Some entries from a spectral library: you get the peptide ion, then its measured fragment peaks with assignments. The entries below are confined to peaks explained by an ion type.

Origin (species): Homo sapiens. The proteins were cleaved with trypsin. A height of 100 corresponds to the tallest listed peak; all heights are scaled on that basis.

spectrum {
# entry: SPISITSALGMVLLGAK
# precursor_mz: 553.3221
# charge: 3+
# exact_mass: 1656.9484
• 147.113 — 12 <y1>
• 157.097 — 4 <a2>
• 161.074 — 5 <internal GM-CO>
• 171.113 — 3 <internal LG>
• 185.092 — 3 <b2>
• 189.069 — 3 <internal GM>
• 201.123 — 4 <y2-NH3>
• 218.150 — 4 <y2>
• 242.149 — 3 <internal ALG>
• 275.171 — 23 <y3>
• 280.166 — 5 <b3-H2O>
• 288.136 — 9 <internal GMV>
• 298.176 — 7 <b3>
• 367.196 — 7 <b4-H2O>
• 385.209 — 4 <b4>
• 388.256 — 24 <y4>
• 401.222 — 8 <internal LGMV>
• 480.281 — 13 <b5-H2O>
• 498.294 — 4 <b5>
• 501.341 — 32 <y5>
• 581.330 — 4 <b6-H2O>
• 599.343 — 5 <b6>
• 600.409 — 31 <y6>
• 668.362 — 10 <b7-H2O>
• 686.375 — 4 <b7>
• 731.447 — 19 <y7>
• 739.396 — 22 <b8-H2O>
• 757.411 — 6 <b8>
• 788.469 — 100 <y8>
• 901.555 — 6 <y9>
• 927.521 — 4 <b10>
}
Confidence in the match: secure, 99%

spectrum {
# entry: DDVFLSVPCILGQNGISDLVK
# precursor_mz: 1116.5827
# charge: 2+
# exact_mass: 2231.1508
• 147.113 — 2 <y1>
• 201.123 — 2 <internal LS>
• 231.062 — 2 <b2>
• 233.165 — 2 <internal FL-CO>
• 247.144 — 2 <internal VF>
• 261.160 — 2 <internal FL>
• 302.136 — 2 <a3>
• 314.154 — 3 <internal PCI>
• 330.129 — 23 <b3>
• 449.203 — 2 <a4>
• 477.198 — 12 <b4>
• 561.326 — 3 <y5>
• 562.285 — 2 <a5>
• 590.283 — 5 <b5>
• 659.304 — 8 <b6-H2O>
• 677.315 — 3 <b6>
• 731.436 — 4 <y7>
• 758.374 — 2 <b7-H2O>
• 845.476 — 4 <y8>
• 1030.553 — 13 <y10>
• 1143.630 — 8 <y11>
• 1438.767 — 7 <y14-H2O>
• 1456.783 — 100 <y14>
• 1555.857 — 8 <y15>
• 1642.886 — 11 <y16>
• 1755.976 — 3 <y17>
}
Confidence in the match: secure, 99%

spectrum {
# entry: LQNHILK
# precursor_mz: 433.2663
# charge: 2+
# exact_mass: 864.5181
• 147.113 — 84 <y1>
• 214.155 — 15 <a2>
• 225.123 — 20 <b2-NH3>
• 242.151 — 24 <b2>
• 251.150 — 12 <internal HI>
• 252.109 — 43 <internal NH>
• 260.197 — 37 <y2>
• 365.193 — 50 <internal NHI>
• 373.281 — 17 <y3>
• 380.168 — 20 <internal QNH>
• 465.257 — 24 <a4>
• 476.224 — 32 <b4-NH3>
• 478.279 — 15 <internal NHIL>
• 493.251 — 53 <b4>
• 510.341 — 18 <y4>
• 578.341 — 19 <a5>
• 589.314 — 27 <b5-NH3>
• 606.341 — 61 <b5>
• 624.383 — 78 <y5>
• 719.418 — 14 <b6>
• 735.417 — 100 <y6-NH3>
• 752.442 — 74 <y6>
• 865.529 — 35 <parent>
}
Confidence in the match: secure, 99%